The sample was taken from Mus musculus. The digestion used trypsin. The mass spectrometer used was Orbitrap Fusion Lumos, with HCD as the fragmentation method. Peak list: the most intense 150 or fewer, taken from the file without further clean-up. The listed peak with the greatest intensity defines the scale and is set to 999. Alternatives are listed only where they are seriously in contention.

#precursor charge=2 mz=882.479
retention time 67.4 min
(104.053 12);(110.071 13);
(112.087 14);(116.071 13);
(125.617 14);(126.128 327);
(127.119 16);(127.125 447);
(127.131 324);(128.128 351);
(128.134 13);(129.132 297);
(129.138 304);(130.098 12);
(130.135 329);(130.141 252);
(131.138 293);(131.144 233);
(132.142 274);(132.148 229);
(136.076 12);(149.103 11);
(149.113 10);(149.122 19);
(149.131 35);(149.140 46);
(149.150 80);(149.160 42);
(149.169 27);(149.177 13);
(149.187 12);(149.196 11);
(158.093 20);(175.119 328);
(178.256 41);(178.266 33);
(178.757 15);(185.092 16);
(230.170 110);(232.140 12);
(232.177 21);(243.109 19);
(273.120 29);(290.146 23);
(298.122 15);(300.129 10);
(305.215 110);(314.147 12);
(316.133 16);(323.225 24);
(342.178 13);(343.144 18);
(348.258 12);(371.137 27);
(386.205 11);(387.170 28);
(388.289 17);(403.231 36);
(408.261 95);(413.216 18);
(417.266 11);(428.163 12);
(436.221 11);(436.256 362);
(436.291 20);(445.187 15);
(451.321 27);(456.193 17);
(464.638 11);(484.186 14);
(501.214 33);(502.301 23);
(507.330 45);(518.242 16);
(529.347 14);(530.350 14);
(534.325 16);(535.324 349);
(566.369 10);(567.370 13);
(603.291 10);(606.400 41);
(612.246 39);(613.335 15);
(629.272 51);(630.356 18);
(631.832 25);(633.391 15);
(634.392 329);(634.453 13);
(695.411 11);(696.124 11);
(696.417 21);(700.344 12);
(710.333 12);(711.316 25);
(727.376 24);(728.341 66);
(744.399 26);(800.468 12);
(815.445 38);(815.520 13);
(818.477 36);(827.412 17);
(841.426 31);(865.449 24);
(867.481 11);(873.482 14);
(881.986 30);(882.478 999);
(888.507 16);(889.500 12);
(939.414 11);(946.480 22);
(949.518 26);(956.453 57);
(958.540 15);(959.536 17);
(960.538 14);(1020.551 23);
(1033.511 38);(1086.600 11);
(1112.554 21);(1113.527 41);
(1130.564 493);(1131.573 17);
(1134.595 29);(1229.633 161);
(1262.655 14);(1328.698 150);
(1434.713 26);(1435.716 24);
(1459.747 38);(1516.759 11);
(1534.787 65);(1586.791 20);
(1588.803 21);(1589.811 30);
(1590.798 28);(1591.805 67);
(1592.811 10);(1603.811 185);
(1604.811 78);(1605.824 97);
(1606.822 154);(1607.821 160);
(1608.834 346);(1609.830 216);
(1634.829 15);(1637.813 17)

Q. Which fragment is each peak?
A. 175.119 y(1); 290.146 y(2); 403.231 y(3); 502.301 y(4); 630.356 y(5); 744.399 y(6); 815.445 y(7); 946.480 y(8); 1033.511 y(9); 1130.564 y(10); 1229.633 y(11); 1328.698 y(12); 436.256 b(1); 535.324 b(2); 634.392 b(3); 818.477 b(5); 949.518 b(6); 1020.551 b(7); 1134.595 b(8); 1262.655 b(9); 158.093 y(1)-NH3; 273.120 y(2)-NH3; 386.205 y(3)-NH3; 613.335 y(5)-NH3; 727.376 y(6)-NH3; 1112.554 y(10)-H2O; 1113.527 y(10)-NH3; 800.468 b(5)-H2O; 408.261 a(1); 507.330 a(2); 606.400 a(3); 882.478 p++; 185.092 internal PS; 243.109 internal NQ; 298.122 internal PSM-H2O; 314.147 internal ANQ; 316.133 internal PSM; 342.178 internal NQV; 387.170 internal PSMA; 413.216 internal ANQV; 445.187 internal MANQ; 501.214 internal PSMAN; 629.272 internal PSMANQ; 104.053 imm M; 112.087 imm R-NH3; 305.215 whole tag; 126.128 reporter ion; 127.119 reporter ion; 127.125 reporter ion; 127.131 reporter ion; 128.128 reporter ion; 128.134 reporter ion; 129.132 reporter ion; 129.138 reporter ion; 130.135 reporter ion; 130.141 reporter ion; 131.138 reporter ion; 131.144 reporter ion; 132.142 reporter ion; 132.148 reporter ion; 1131.573 y(10) isotope

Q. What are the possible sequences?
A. [TMTpro]-MVVPSMANQVIDR
P(correct): 99%

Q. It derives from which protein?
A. Acyl-Coenzyme A dehydrogenase family, member 12 (Acad12, D3Z7X0), residues 489 to 501.

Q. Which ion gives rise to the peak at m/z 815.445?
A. Peak at m/z 815.445, assigned y(7): the last 7 residues (ANQVIDR), charge 1+.

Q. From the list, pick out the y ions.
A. y1, y2, y3, y4, y5, y6, y7, y8, y9, y10, y11 and y12.